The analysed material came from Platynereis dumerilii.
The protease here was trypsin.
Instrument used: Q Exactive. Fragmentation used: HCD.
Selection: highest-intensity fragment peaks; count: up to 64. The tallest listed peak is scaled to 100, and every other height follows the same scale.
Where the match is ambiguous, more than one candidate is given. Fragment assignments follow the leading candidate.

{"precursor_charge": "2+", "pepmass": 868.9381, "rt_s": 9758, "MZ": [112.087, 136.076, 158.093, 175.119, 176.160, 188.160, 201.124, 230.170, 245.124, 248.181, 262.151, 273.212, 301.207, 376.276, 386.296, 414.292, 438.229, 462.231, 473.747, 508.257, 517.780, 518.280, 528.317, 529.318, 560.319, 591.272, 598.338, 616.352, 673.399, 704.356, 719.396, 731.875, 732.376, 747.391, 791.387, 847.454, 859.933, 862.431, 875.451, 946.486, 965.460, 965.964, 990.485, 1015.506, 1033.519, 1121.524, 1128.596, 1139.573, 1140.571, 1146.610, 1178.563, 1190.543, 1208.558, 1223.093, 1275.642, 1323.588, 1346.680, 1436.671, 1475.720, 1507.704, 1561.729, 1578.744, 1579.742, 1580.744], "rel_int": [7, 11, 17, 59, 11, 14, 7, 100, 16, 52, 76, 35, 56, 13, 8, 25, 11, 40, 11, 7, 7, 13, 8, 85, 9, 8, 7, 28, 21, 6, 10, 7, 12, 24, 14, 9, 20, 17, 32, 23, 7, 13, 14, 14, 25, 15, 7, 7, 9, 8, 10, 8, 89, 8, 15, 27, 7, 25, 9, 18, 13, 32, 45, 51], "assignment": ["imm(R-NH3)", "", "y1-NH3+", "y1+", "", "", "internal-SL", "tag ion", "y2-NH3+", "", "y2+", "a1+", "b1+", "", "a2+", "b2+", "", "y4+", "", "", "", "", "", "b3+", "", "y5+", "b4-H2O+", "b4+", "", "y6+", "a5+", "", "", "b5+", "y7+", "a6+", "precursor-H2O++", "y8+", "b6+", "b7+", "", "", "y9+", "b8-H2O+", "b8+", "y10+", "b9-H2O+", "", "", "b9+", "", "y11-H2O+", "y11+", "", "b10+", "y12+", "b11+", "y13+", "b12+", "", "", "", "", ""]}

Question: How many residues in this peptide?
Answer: Residue count: 14.

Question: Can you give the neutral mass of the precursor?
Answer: Applying (m/z − 1.00728) × 2 yields 1735.862 Da.

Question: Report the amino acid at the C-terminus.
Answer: Arginine (R).

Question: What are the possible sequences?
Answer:
#1 [TMT6plex]-ALDSMQASLEAESR 0.99

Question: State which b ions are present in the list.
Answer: b1, b2, b3, b4, b5, b6, b7, b8, b9, b10, b11 and b12.

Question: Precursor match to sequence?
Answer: The calculated m/z is 868.9380, so the error is +0.2 ppm.